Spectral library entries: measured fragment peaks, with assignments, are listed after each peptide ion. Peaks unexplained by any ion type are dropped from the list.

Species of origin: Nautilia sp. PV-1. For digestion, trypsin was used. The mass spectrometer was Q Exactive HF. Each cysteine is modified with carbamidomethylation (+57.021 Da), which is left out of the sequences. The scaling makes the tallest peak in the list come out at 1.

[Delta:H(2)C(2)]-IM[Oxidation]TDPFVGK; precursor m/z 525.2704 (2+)
112.112   0.17 [a(1)]
120.081   0.43 [imm F]
129.102   1.00 [y(1)-H2O]
130.086   0.19 [y(1)-NH3]
147.113   0.16 [y(1)]
204.134   0.85 [y(2)]
217.133   0.14 [internal PF-CO]
245.128   0.15 [internal PF]
287.142   0.34 [b(2)]
303.202   0.49 [y(3)]
344.196   0.17 [internal PFV]
388.189   0.10 [b(3)]
401.217   0.12 [internal PFVG]
439.218   0.15 [b(4)-CH4SO]
493.271   0.18 [precursor-CH4SO²⁺]
503.216   0.66 [b(4)]
547.323   0.94 [y(5)]
763.397   0.41 [y(7)]
Confidence: 0.90

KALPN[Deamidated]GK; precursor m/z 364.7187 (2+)
101.107   0.04 [a(1)]
129.102   0.88 [y(1)-H2O]
130.086   0.11 [y(1)-NH3]
147.112   0.16 [y(1)]
183.112   0.24 [b(2)-NH3]
186.124   0.13 [y(2)-H2O]
187.108   0.04 [y(2)-NH3]
200.139   0.05 [b(2)]
204.134   0.94 [y(2)]
213.087   0.15 [internal PN[Deamidated]]
270.108   0.10 [internal PN[Deamidated]G]
295.212   0.10 [b(3)-H2O]
296.197   0.15 [b(3)-NH3]
313.223   0.17 [b(3)]
319.161   0.10 [y(3)]
326.171   0.10 [internal LPN[Deamidated]]
356.204   0.10 [precursor-NH3²⁺]
398.203   0.17 [y(4)-H2O]
416.213   1.00 [y(4)]
508.277   0.03 [b(5)-NH3]
525.302   0.13 [b(5)]
529.296   0.27 [y(5)]
600.334   0.38 [y(6)]
Confidence: 0.99